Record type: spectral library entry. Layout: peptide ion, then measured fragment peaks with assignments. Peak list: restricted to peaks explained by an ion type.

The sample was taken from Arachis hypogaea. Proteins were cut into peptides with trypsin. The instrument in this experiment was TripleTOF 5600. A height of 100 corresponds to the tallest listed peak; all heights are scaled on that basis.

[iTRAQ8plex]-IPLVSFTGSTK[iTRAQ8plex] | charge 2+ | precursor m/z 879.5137
productMz=305.209, I=23, ion=tag ion
productMz=390.301, I=18, ion=a1
productMz=418.294, I=100, ion=b1
productMz=451.314, I=15, ion=y1
productMz=552.372, I=3, ion=y2
productMz=628.421, I=4, ion=b3
productMz=639.390, I=6, ion=y3
productMz=696.419, I=8, ion=y4
productMz=727.505, I=4, ion=b4
productMz=797.447, I=6, ion=y5
productMz=870.526, I=3, ion=precursor-H2O(2+)
productMz=944.536, I=3, ion=y6
productMz=1013.553, I=3, ion=y7-H2O
productMz=1031.558, I=6, ion=y7
productMz=1130.646, I=4, ion=y8
productMz=1243.749, I=3, ion=y9
productMz=1322.802, I=3, ion=y10-H2O
productMz=1323.758, I=3, ion=y10-NH3
productMz=1340.784, I=6, ion=y10
Confidence: near certain